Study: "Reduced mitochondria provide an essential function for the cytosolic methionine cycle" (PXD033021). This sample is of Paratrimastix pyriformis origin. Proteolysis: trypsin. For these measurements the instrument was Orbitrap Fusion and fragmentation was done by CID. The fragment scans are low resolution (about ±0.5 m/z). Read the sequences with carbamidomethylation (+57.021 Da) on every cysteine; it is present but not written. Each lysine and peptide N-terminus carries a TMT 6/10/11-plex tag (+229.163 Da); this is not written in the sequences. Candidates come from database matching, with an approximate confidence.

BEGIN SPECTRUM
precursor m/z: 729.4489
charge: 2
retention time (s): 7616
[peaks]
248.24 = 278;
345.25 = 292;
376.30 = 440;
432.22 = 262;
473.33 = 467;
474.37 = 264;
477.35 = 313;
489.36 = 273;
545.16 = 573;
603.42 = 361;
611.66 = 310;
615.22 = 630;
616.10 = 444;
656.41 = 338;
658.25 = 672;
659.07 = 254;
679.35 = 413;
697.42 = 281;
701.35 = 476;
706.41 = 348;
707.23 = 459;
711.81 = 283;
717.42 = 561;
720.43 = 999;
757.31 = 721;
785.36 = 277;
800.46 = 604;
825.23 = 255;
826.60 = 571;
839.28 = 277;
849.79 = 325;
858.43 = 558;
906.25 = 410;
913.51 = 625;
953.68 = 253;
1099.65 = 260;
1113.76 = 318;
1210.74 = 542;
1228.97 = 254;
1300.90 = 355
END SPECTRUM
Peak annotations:
m/z 701.35: y6
m/z 800.46: y7 +V
m/z 913.51: y8 +L
m/z 1113.76: y10 +SL
m/z 345.25: b1 +D
m/z 432.22: b2 +S
m/z 545.16: b3 +L
m/z 658.25: b4 +L
m/z 757.31: b5 +V
m/z 858.43: b6 +T
m/z 1099.65: b8 +IQ
m/z 953.68: b7-H2O
m/z 720.43: p-H2O²⁺
m/z 659.07: b4 isotope
ID: DSLLVTIQALR
Certainty: confident, 99%
Close rivals: n/a
Modified residues: only the fixed ones | Calculated mass: 1456.8816 Da | Mass error: +1.1 ppm | Matched intensity: 41% | Backbone bonds with an ion: 7 of 10 | From protein: CCDC77 protein (PAPYR_1818, A0ABQ8UTF5) | Protein's organism: Paratrimastix pyriformis